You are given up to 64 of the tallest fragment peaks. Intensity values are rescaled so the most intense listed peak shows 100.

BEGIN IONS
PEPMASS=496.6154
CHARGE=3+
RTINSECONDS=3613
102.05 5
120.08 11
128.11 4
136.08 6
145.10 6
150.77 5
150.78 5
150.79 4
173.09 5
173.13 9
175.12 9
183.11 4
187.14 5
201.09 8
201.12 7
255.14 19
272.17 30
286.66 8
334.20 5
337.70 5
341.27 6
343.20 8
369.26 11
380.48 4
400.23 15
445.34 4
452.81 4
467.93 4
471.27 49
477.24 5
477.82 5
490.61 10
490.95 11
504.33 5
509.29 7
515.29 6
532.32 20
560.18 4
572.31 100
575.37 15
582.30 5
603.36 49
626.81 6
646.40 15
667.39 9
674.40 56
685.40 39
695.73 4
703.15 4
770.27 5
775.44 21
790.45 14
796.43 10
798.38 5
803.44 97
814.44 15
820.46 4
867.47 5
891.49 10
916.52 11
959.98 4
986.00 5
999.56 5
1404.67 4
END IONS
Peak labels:
  572.31 y5
  803.44 b7
  674.40 b6
  603.36 b5
  471.27 y4
  685.40 y6
  272.17 y2
  775.44 a7
  532.32 b4
  255.14 y2-NH3
  646.40 a6
  400.23 y3
  575.37 a5
  814.44 y7
  916.52 b8
  369.26 b3
  120.08 b2-NH3++
  490.95 precursor-H2O+++ isotope
  796.43 y7-H2O
  490.61 precursor-H2O+++
  667.39 y6-H2O
  175.12 y1
  286.66 y5++
  343.20 y6++
  201.09 internal AE
  509.29 b9++
  515.29 b4-NH3
  341.27 a3
  145.10 internal TA-CO
  136.08 imm. Y
  867.47 y8-H2O
  504.33 a4
  334.20 y6-H2O++
  173.09 internal TA
  999.56 b9-H2O
  337.70 b6++
  102.05 imm. E
Sequences that fit:
  RVIYAAELTAQPR | very strong
Elemental formula: C66H110N20O19
Calculated mass: 1486.8256 Da
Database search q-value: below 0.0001
Protein: Elongation factor Tu, chloroplastic (CHLRE_12g516200v5, A8JHX9)
Location: 714-726
Precursor neutral mass: 1486.824 Da

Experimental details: Species sampled: Chlamydomonas reinhardtii. Soluble mating secretome separated by SDS-PAGE, gel slices in-gel digested with trypsin; nanoUPLC C18 reversed-phase, 3-35% acetonitrile gradient, Orbitrap Fusion DDA; Mascot search. The sample: material: soluble secretome of mating gametes; extract: SDS-PAGE gel slice, tryptic digest. Digestion of the proteins employed trypsin. Instrument used: Orbitrap Fusion.